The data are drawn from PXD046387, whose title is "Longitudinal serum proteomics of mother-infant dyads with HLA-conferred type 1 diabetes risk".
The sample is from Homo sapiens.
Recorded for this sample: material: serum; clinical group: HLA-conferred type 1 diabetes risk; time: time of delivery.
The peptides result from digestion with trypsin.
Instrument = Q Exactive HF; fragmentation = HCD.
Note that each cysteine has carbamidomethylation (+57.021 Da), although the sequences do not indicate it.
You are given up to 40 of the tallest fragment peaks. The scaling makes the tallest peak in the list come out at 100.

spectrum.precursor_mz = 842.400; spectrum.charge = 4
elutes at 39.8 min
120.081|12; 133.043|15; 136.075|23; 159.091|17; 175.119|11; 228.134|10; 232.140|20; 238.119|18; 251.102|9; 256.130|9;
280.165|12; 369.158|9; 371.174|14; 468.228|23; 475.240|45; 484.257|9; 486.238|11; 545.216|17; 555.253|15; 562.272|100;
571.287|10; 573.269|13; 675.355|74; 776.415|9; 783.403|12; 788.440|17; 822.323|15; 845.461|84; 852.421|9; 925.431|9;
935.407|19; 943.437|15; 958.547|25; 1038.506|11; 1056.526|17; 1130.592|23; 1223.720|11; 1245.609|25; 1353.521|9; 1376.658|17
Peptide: MGPTVSPICLPGTSSDYNLMDGDLGLISGWGR 0.99
Mods: only the fixed ones; Formula: C145H228N38O48S3; Bonds covered: 16 of 31; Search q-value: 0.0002; From protein: Complement C1s subcomponent (C1S, P09871); Protein positions: 541-572; Species: Homo sapiens; Order not shown by the fragments: M1-V5, P7-I8, P11-L19, G22-D23, G29-W30
What each peak is:
mz,ion
133.043,imm(C(cam))
136.075,imm(Y)
159.091,imm(W)
175.119,y1
228.134,int NL
232.140,y2
238.119,int GPT-H2O
256.130,int GPT
369.158,b4-H2O
371.174,int PIC
468.228,b5-H2O
475.240,y4
484.257,int PICL
486.238,b5
545.216,int PGTSSD
555.253,b6-H2O
562.272,y5
573.269,b6
675.355,y6
783.403,b8
788.440,y7
845.461,y8
925.431,b9-H2O
943.437,b9
958.547,y9
1038.506,b10-H2O
1056.526,b10
1130.592,y11
1245.609,y12
1376.658,y13